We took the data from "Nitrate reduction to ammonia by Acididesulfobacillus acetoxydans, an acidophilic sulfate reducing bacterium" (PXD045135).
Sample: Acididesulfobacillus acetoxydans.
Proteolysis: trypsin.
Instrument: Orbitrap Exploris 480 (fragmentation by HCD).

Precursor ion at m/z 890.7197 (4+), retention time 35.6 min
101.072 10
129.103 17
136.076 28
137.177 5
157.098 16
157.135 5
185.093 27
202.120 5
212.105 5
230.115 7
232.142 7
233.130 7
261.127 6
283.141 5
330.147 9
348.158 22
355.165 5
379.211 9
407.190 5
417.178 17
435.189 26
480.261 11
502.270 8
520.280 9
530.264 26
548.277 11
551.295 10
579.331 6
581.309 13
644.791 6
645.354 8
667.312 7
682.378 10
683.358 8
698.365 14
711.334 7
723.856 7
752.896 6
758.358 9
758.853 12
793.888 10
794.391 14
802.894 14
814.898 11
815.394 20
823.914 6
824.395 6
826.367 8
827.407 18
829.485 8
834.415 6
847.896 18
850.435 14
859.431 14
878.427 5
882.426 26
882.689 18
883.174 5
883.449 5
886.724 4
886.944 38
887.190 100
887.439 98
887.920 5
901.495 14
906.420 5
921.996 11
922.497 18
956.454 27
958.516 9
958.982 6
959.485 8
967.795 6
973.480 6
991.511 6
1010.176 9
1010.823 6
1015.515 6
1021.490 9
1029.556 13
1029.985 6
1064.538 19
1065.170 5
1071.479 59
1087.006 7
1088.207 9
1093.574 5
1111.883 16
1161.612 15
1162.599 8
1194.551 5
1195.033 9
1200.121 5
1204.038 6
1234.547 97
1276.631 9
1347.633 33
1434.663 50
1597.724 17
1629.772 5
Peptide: ALESHYARFEELGTIPLGLSVDPYPSKNAWAK
How sure: 90%
Theoretical neutral mass: 3558.8147 Da | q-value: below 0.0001 | Species: Acididesulfobacillus acetoxydans | Residues the ladder does not order: A1-E11, G13-T14, P16-V21, P23-Y24, P25-K32
Annotation:
m/z 136.076: immonium Y
m/z 922.497: y17 2+ M+1
m/z 129.103: y1-H2O
m/z 1161.612: y10
m/z 901.495: y8
m/z 794.391: b14-H2O 2+ M+1
m/z 859.431: b15 2+
m/z 802.894: b14 2+
m/z 850.435: b15-H2O 2+
m/z 581.309: y10 2+
m/z 921.996: y17 2+
m/z 793.888: b14-H2O 2+
m/z 1276.631: y11
m/z 723.856: b12 2+
m/z 667.312: b11 2+
m/z 1200.121: b22 2+
m/z 157.135: a2
Likely co-fragmented peptide: SPYSLYDEEFATFGR, charge 2, m/z 891.40; its peaks: b2 185.093, y2 232.142, b3 348.158, y3 379.211, b4 435.189, y4 480.261, b5 548.277, y5 551.295, y6 698.365, b6 711.334, b7 826.367, y7 827.407, y8 956.454, y9 1071.479, y10 1234.547, y11 1347.633, y12 1434.663, y13 1597.724